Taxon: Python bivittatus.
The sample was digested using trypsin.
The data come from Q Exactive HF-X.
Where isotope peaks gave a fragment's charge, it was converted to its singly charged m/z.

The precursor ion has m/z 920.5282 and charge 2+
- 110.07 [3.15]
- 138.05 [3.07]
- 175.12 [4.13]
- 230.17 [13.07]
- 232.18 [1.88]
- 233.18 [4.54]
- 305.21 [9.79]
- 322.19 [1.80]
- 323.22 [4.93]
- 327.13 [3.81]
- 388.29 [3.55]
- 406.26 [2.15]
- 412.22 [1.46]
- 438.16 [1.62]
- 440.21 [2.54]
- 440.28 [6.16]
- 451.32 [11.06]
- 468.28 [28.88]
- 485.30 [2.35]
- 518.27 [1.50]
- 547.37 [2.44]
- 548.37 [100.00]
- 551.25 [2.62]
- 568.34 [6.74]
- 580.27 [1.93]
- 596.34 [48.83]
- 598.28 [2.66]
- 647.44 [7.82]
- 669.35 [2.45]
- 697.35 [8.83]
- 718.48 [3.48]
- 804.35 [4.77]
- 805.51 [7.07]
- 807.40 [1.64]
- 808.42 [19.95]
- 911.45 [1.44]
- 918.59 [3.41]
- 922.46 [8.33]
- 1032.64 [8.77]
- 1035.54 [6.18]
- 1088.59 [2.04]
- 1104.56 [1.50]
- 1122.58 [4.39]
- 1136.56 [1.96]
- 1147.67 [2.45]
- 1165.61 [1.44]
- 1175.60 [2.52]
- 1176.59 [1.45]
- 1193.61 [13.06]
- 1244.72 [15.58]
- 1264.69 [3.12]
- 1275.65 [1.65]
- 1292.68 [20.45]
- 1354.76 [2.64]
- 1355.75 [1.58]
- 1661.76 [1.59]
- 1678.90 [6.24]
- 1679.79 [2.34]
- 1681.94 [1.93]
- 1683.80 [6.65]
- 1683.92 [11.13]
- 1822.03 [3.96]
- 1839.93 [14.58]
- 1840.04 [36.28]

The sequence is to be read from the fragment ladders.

The precursor, m/z 920.5282 with charge state 2+, has neutral mass 1839.042 Da.

The y ions, taken from the C-terminus, build up from water plus a proton (19.018):
y1 451.32: +432.30 = K(+304.21)
y2 548.37: +97.05 = P
y3 647.44: +99.07 = V
y4 718.48: +71.04 = A
y5 805.51: +87.03 = S
y6 918.59: +113.08 = L/I
y7 1032.64: +114.05 = N
y8 1147.67: +115.03 = a mass that would fit D
y9 1244.72: +97.05 = P
The gap from the last y ion to the whole peptide (MH+) is 595.33, which corresponds to possibly Q + Y, after taking off the terminal +304.21

b fragments, read from the N-terminus, starting with one proton (1.007):
b1 468.28: +467.27 = Y with the terminal +304.21
b2 596.34: +128.06 = Q
b4 808.42: +212.08 = possibly D + P
b5 922.46: +114.04 = N
b6 1035.54: +113.08 = L/I
b7 1122.58: +87.04 = S
b8 1193.61: +71.03 = A
b9 1292.68: +99.07 = V
The last b ion falls 529.36 short of MH+ minus water, which corresponds to possibly K(+304.21) + P

These singly charged ions give only part of the sequence: (tmtpro)-YQP{115.03}NLSAVPK(tmtpro). Read L as L or I.

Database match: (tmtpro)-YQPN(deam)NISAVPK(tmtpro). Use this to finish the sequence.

The gap of 115.03 is N(deam), calculated 115.027.
Whole peptide: calculated 1839.039 Da, measured 1839.042.

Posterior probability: 99%
Peak labels: 305.21 = whole tag, 327.13 = internal PN(deam)N, 440.21 = internal PN(deam)NI, 440.28 = a1, 451.32 = y1, 468.28 = b1, 548.37 = y2, 568.34 = a2, 596.34 = b2, 598.28 = internal PN(deam)NISA, 647.44 = y3, 718.48 = y4, 805.51 = y5, 808.42 = b4, 918.59 = y6, 922.46 = b5, 1032.64 = y7, 1035.54 = b6, 1104.56 = b7-H2O, 1122.58 = b7, 1147.67 = y8, 1165.61 = a8, 1175.60 = b8-H2O, 1176.59 = b8-NH3, 1193.61 = b8, 1244.72 = y9, 1264.69 = a9, 1275.65 = b9-NH3, 1292.68 = b9, 1354.76 = y10-H2O, 1355.75 = y10-NH3, 1840.04 = prec